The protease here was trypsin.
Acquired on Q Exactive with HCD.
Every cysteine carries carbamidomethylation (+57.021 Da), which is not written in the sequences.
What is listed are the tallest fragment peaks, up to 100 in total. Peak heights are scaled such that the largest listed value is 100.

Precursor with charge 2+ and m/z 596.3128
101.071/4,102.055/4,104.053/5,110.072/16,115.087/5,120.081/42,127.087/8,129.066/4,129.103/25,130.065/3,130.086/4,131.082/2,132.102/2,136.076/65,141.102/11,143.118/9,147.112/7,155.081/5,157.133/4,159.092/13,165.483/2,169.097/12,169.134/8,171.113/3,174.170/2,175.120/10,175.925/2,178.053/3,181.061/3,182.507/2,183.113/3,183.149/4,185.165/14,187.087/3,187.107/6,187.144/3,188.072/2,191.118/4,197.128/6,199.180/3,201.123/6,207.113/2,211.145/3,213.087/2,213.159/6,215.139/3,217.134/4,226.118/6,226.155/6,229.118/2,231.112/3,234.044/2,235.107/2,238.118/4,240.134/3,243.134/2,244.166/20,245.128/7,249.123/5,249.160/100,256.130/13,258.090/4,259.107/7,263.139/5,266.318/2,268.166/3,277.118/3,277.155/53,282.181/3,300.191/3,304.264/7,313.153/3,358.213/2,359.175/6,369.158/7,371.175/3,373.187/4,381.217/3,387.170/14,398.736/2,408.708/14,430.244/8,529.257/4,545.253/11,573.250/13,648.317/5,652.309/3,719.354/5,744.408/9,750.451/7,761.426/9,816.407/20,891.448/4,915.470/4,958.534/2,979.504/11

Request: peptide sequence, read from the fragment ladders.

Precursor m/z = 596.3128, charge = 2+, neutral mass = 1190.611 Da.

Series: y; read from: C-terminus; start: water plus a proton (19.018):
y1 147.112: +128.094 = K
y2 244.166: +97.054 = P
y3 430.244: +186.078 = W
y5 648.317: +218.073 = possibly A + M(+15.99), or M + S
y6 719.354: +71.037 = A
y7 816.407: +97.053 = P
y8 915.470: +99.063 = V
Remaining mass between the last y ion and MH+: 276.15 = possibly L/I + Y

The steps fix <gap 276.15>VPA<gap 218.073>WPK, where a mass stands for residues that they leave open.

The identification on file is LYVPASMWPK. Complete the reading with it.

Gap 276.15 -> LY (276.147)
Gap 218.073 -> SM (218.073)
Its calculated mass is 1190.616 Da, and the precursor gives 1190.611.

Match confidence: 0.99
Fragment annotation:
104.053 imm M
129.103 y1-H2O
130.086 y1-NH3
136.076 imm Y
141.102 internal PA-CO
147.112 y1
159.092 imm W
169.097 internal PA
169.134 internal VP-CO
197.128 internal VP
226.155 y2-H2O
238.118 internal PAS-H2O
244.166 y2
249.160 a2
256.130 internal PAS
263.139 internal YV
268.166 internal VPA
277.155 b2
358.213 b3-H2O
387.170 internal PASM
408.708 y7++
430.244 y3
573.250 internal PASMW
648.317 y5
719.354 y6
816.407 y7
915.470 y8